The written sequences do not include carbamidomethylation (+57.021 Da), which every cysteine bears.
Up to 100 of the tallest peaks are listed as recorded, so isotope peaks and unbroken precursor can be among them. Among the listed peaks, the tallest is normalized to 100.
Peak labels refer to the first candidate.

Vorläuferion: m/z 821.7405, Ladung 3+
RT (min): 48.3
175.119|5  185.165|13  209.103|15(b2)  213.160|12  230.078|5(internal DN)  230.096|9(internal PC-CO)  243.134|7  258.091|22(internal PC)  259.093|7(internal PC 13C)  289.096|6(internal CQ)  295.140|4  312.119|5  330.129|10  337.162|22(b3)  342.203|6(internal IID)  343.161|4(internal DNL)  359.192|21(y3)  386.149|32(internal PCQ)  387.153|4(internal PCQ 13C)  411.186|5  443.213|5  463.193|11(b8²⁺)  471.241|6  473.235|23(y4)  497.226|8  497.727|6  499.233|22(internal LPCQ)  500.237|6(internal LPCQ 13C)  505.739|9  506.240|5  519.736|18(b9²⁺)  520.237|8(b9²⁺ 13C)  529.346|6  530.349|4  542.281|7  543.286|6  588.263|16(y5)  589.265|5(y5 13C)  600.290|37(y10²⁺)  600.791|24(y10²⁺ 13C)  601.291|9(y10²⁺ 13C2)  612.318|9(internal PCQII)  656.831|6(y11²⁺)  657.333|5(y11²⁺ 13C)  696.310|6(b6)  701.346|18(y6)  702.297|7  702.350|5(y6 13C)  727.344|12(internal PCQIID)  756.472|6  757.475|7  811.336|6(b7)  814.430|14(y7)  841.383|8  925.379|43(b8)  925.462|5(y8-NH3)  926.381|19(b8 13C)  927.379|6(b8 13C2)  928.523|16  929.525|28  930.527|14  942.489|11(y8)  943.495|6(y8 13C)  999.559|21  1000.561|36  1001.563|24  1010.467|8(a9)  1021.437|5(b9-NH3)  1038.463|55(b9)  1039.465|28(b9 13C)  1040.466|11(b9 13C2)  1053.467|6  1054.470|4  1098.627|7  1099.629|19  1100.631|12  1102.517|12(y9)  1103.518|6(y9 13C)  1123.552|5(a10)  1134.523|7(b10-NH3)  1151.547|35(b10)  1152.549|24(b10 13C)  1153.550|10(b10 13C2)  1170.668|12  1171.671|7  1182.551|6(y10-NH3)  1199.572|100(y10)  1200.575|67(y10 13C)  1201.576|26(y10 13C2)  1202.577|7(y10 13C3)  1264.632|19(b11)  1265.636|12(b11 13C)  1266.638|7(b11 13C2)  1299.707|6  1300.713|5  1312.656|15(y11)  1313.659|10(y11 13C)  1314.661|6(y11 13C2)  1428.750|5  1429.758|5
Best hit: AHQPFDDNLLLPCQIIDNPDK (secure, 99%)
Theoretical neutral mass: 2462.1900 Da; Precursor mass error: +3.9 ppm; Share of listed intensity explained: 72%; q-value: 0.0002; From protein: Fe-S oxidoreductase (COPRO5265_1239, B5Y9U8)

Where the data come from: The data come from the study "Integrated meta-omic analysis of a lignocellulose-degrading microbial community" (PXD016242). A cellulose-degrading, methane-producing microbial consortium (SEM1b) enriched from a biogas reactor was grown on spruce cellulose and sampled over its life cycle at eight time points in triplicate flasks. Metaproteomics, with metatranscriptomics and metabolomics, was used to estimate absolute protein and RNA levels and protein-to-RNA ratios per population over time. Digestion of the proteins employed trypsin. Instrument: Q Exactive; fragmentation: HCD.